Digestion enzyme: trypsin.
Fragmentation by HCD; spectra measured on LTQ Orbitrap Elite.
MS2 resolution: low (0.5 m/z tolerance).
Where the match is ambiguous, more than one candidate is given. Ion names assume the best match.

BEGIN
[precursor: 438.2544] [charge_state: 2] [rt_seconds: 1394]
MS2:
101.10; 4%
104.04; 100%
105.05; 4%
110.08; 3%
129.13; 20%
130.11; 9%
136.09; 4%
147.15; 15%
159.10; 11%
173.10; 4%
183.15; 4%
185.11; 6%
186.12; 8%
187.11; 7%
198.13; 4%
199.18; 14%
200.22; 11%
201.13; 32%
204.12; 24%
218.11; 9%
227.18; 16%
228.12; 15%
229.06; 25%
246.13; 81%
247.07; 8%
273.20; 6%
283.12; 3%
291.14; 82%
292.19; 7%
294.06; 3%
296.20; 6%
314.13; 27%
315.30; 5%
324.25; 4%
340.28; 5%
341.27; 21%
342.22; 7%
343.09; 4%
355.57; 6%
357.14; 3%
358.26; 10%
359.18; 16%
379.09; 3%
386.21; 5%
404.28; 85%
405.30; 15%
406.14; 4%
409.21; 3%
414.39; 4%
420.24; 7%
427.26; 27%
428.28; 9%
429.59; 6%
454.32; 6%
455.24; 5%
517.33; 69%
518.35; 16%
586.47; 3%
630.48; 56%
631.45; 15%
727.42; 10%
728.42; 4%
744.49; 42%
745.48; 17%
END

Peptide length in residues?
It contains 8 residues.

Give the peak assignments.
147.15,y1 +K
204.12,y2 +G
291.14,y3 +S
404.28,y4 +I
517.33,y5 +I
630.48,y6 +I
744.49,y7 +N
246.13,b2 +MN
359.18,b3 +I
129.13,y1-H2O
186.12,y2-H2O
273.20,y3-H2O
386.21,y4-H2O
727.42,y7-NH3
229.06,b2-NH3
341.27,b3-H2O
454.32,b4-H2O
218.11,a2
405.30,y4 iso1
518.35,y5 iso1
631.45,y6 iso1
728.42,y7-NH3 iso1
745.48,y7 iso1

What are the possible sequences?
MNIIISGK
P(correct): 95%
Alternative assignments: n/a

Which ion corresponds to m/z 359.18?
The peak at m/z 359.18 comes from b3, that is, the first 3 residues (MNI), charge 1+.

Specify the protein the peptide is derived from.
Ribosome hibernation promoting factor (hpf, B8I5T8, Ruminiclostridium cellulolyticum), residues 1 to 8 (other genes whose proteins hold it: 1).

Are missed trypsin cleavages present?
Count: 0.